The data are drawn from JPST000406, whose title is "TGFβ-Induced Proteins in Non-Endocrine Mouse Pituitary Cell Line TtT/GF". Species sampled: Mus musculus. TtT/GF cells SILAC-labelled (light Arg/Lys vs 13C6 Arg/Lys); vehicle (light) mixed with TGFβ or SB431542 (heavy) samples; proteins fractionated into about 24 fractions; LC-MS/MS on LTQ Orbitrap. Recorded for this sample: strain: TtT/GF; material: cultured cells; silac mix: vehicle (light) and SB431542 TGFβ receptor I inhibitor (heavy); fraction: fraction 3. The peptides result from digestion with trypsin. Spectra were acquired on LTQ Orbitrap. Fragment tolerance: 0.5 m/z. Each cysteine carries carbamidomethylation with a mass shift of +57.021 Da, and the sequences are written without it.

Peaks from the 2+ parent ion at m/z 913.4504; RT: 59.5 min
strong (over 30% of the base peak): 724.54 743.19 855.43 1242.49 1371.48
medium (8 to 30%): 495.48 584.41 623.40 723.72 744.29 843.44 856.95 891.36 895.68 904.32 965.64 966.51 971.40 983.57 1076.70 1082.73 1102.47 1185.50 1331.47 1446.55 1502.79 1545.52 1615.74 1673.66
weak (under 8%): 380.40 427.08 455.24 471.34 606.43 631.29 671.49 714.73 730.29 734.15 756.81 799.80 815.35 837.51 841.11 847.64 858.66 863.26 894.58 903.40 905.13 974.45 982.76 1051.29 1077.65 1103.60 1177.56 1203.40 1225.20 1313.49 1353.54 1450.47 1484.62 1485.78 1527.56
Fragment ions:
743.19  y12-H2O^2+
1242.49  y10
1371.48  y11
724.54  y6
855.43  y7
983.57  y8
1502.79  y12
856.95  y14^2+
966.51  y8-NH3
971.40  b8
1102.47  b9
843.44  b7
904.32  prec-H2O^2+
1082.73  y9
1446.55  b12
495.48  y4
1615.74  y13
1331.47  b11
1545.52  b13
623.40  y5
1185.50  b10-H2O
1673.66  b14
584.41  b5
1484.62  y12-H2O
837.51  y7-H2O
1527.56  b13-H2O
1353.54  y11-H2O
380.40  y3
606.43  y5-NH3
455.24  b4
1313.49  b11-H2O
1203.40  b10
1103.60  b9 isotope
815.35  a7
Best candidate: LPLMECVQMTQDVQK(+6.02), 99%
Mods: a heavy SILAC label on K15; Formula: C70[13C]6H130N20O25S3; Theoretical neutral mass: 1824.8879 Da; Precursor error: -0.9 ppm; Matched intensity: 77%; Bond coverage: 14 of 14; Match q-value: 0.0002; Taxon: Mus musculus; Order taken from the database: none